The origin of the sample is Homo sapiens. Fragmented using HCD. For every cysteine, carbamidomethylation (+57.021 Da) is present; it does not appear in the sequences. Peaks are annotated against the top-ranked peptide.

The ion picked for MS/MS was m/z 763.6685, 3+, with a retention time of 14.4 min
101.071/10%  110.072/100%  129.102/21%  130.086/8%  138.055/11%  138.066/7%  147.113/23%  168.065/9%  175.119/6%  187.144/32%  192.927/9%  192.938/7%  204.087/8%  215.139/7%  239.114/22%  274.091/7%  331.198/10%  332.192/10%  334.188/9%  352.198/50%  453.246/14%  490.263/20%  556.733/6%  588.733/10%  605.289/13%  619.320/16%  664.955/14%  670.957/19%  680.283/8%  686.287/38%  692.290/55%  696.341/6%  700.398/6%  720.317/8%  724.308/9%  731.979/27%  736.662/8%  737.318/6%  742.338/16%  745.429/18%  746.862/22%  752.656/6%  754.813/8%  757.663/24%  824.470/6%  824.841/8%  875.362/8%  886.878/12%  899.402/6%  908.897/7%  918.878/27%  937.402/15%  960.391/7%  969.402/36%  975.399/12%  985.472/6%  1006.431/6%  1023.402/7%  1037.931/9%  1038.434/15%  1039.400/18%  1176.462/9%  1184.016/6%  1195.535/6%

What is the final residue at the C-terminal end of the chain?
K, lysine.

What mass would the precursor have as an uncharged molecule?
2287.984 Da [(m/z − 1.00728) × 3].

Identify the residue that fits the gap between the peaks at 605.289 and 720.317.
Here the gap is 115.028, a match for aspartate (D) with its residue mass of 115.027.

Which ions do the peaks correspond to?
* 101.071 = immonium Q
* 110.072 = immonium H
* 129.102 = y1-H2O
* 130.086 = y1-NH3
* 147.113 = y1
* 187.144 = a2
* 215.139 = b2
* 239.114 = internal HT
* 332.192 = y3
* 334.188 = b3-H2O
* 352.198 = b3
* 453.246 = b4
* 490.263 = y5
* 556.733 = y11-CH4SO²⁺
* 588.733 = y11²⁺
* 605.289 = y6
* 692.290 = y20³⁺
* 720.317 = y7
* 742.338 = precursor-CH4SO³⁺
* 757.663 = precursor-H2O³⁺
* 824.841 = y16²⁺
* 875.362 = y17²⁺
* 886.878 = y18-CH4SO²⁺
* 918.878 = y18²⁺
* 937.402 = y19-CH4SO²⁺
* 960.391 = y19-H2O²⁺
* 969.402 = y19²⁺
* 975.399 = y10-CH4SO
* 985.472 = b10
* 1037.931 = y20²⁺
* 1038.434 = y20²⁺ iso1
* 1039.400 = y10
* 1176.462 = y11

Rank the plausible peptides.
TLHTSTAMAAQHGM[Oxidation]DDDGTGQK
Match confidence: firm